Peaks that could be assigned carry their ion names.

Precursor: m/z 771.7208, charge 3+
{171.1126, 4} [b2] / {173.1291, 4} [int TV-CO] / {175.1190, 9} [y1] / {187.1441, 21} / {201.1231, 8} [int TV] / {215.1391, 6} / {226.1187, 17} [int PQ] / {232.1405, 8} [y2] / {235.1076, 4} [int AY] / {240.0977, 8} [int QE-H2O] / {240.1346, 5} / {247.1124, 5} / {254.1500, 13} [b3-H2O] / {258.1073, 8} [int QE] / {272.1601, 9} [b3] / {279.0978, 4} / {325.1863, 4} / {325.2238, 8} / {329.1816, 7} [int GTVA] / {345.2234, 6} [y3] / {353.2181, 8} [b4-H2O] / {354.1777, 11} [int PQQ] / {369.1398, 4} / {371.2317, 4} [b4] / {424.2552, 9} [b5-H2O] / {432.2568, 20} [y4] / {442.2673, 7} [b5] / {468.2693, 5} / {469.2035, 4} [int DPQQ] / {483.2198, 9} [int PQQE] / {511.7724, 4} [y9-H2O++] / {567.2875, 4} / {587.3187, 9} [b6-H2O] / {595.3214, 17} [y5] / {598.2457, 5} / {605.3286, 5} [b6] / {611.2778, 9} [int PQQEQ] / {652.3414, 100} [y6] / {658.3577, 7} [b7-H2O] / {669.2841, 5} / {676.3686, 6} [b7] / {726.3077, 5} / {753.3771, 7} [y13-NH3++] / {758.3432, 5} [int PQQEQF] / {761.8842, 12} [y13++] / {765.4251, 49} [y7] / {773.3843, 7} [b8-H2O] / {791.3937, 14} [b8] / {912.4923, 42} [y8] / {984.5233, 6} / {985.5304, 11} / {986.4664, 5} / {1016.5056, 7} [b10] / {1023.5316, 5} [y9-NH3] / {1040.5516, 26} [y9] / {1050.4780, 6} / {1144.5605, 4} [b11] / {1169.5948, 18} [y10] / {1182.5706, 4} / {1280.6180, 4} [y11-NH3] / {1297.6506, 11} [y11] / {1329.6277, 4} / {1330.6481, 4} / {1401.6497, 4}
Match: LGTVAYADPQQEQFLGYSLGR
Assignment confidence: 0.99
Other candidates: none in contention
PTMs: none
Calculated monoisotopic mass: 2312.1437 Da
Mass error: -1.4 ppm
Bond coverage: 18 of 20
Measured neutral mass: 2312.141 Da

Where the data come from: The sample under study is from Methylocystis hydrogenophila. Sample conditions: strain: SC2; material: cells. Proteolysis: trypsin. Acquired on Q Exactive.